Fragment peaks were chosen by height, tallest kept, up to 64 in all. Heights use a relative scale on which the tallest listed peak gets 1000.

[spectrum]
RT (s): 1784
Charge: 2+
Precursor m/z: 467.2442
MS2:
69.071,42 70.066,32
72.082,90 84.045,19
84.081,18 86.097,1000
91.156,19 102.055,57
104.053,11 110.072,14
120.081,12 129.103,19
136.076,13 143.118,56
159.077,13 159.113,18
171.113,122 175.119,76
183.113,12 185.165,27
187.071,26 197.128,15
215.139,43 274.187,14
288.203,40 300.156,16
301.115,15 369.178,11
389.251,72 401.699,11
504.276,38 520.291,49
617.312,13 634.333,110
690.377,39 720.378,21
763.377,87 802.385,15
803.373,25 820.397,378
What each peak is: imm. E-H2O 84.045; imm. L/I 86.097; imm. E 102.055; imm. M 104.053; a(2) 143.118; GE-CO internal 159.077; b(2) 171.113; y(1) 175.119; GE internal 187.071; TL-H2O internal 197.128; TL internal 215.139; y(2) 288.203; b(3) 300.156; GEN internal 301.115; y(3) 389.251; y(7)-H2O^2 401.699; y(4) 520.291; y(5)-NH3 617.312; y(5) 634.333; y(6) 763.377; y(7)-H2O 802.385; y(7)-NH3 803.373; y(7) 820.397
Candidate peptides:
  IGENMTLR, probability 0.99
PTMs: none
Elemental formula: C38H68N12O13S
Error: -1.2 ppm
Intensity explained: 84%
Bonds covered: 7 of 7
Source protein: Elongation factor Ts (tsf, A1B8E8)
Protein positions: 130-137
Species: Paracoccus denitrificans
Order taken from the database: none

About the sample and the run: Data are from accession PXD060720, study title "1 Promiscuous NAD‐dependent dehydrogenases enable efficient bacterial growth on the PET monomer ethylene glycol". The sample under study is from Paracoccus denitrificans SD1. Recorded for this sample: material: cells. Proteins were cut into peptides with trypsin. The fragmentation method was HCD, and the measurements were made on Orbitrap Exploris 480.